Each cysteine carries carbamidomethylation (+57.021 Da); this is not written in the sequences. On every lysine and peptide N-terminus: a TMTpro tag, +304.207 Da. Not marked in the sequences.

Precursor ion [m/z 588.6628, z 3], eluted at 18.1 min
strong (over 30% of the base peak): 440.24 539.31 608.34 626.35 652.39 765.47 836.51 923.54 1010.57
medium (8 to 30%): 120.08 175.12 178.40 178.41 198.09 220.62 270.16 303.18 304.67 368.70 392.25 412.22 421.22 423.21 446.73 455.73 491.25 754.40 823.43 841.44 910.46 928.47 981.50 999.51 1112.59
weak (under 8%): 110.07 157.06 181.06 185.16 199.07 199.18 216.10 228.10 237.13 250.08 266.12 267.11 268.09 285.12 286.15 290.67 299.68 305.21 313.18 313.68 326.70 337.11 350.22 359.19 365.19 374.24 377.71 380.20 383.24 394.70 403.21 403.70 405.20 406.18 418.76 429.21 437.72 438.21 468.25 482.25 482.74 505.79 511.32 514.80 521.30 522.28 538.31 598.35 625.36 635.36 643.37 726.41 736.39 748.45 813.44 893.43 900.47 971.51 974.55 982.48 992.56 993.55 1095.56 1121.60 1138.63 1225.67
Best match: SFSQSSALIVHQR
Match confidence: 99%
Close rivals: none close
Mods: only the fixed ones | Elemental formula: C71[13C]7H127N21[15N]2O23 | Monoisotopic mass: 1762.9651 Da | Precursor mass error: +0.8 ppm | Intensity explained: 67% | Backbone bonds with an ion: 11 of 12 | Observed mass: 1762.967 Da | Residues the ladder does not order: F2-S3
Matched peaks: 175.12 [y1 +R], 303.18 [y2 +Q], 440.24 [y3 +H], 220.62 [y3 2+], 270.16 [y4 2+ +V], 652.39 [y5 +I], 326.70 [y5 2+], 765.47 [y6 +L], 383.24 [y6 2+], 836.51 [y7 +A], 418.76 [y7 2+], 923.54 [y8 +S], 1010.57 [y9 +S], 505.79 [y9 2+], 1138.63 [y10 +Q], 392.25 [b1 +S], 626.35 [b3 +FS], 754.40 [b4 +Q], 841.44 [b5 +S], 928.47 [b6 +S], 999.51 [b7 +A], 1112.59 [b8 +L], 1225.67 [b9 +I], 286.15 [y2-NH3], 423.21 [y3-NH3], 522.28 [y4-NH3], 635.36 [y5-NH3], 748.45 [y6-NH3], 992.56 [y9-H2O], 993.55 [y9-NH3], 1121.60 [y10-NH3], 521.30 [b2-H2O], 608.34 [b3-H2O], 736.39 [b4-H2O], 823.43 [b5-H2O], 910.46 [b6-H2O], 981.50 [b7-H2O], 982.48 [b7-NH3], 1095.56 [b8-NH3], 511.32 [a2], 598.35 [a3], 726.41 [a4], 813.44 [a5], 900.47 [a6], 971.51 [a7], 198.09 [int SQ-H2O], 216.10 [int SQ], 237.13 [int VH], 266.12 [int HQ], 350.22 [int IVH], 359.19 [int SSAL], 365.19 [int VHQ], 110.07 [Imm-H], 120.08 [Imm-F], 305.21 [tag ion]

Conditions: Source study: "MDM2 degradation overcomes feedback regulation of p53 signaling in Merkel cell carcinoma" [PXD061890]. Sample organism: Homo sapiens. Cleaved with trypsin. Instrument: Orbitrap Fusion Lumos (fragmentation by HCD).